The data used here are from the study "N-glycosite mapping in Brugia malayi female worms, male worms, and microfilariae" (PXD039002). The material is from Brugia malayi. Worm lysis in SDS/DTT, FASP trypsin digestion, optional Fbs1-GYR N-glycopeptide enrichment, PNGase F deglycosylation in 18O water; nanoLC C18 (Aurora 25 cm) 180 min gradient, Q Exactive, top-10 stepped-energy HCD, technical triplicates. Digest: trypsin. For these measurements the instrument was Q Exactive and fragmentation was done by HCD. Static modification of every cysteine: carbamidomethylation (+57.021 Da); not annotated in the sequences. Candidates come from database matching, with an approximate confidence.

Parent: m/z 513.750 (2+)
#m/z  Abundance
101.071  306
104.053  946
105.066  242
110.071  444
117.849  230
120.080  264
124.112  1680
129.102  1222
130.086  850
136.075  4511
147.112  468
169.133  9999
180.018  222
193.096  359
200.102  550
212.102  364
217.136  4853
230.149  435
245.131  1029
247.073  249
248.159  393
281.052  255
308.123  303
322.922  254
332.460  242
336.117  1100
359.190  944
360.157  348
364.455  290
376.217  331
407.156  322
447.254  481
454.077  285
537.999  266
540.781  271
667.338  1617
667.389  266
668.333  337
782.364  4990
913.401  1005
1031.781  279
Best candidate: LMN[+0.9840]GYAQTK
Match confidence: high, 99%
PTMs: deamidation on N3 | Chemical formula: C44H71N11O15S | Calculated mass: 1025.4852 Da | Intensity explained: 62% | Bond coverage: 7 of 8 | Measured neutral mass: 1025.485 Da | Residues the ladder does not order: G4-Y5
Fragment assignments: imm. Q 101.071; imm. M 104.053; y1-H2O 129.102; y1-NH3 130.086; imm. Y 136.075; y1 147.112; internal-AQ 200.102; a2 217.136; y2-H2O 230.149; b2 245.131; internal-MN[+0.9840] 247.073; y2 248.159; internal-N[+0.9840]GY 336.117; y3-NH3 359.190; b3 360.157; y3 376.217; internal-N[+0.9840]GYA 407.156; y4 447.254; y6 667.338; y7 782.364; y8 913.401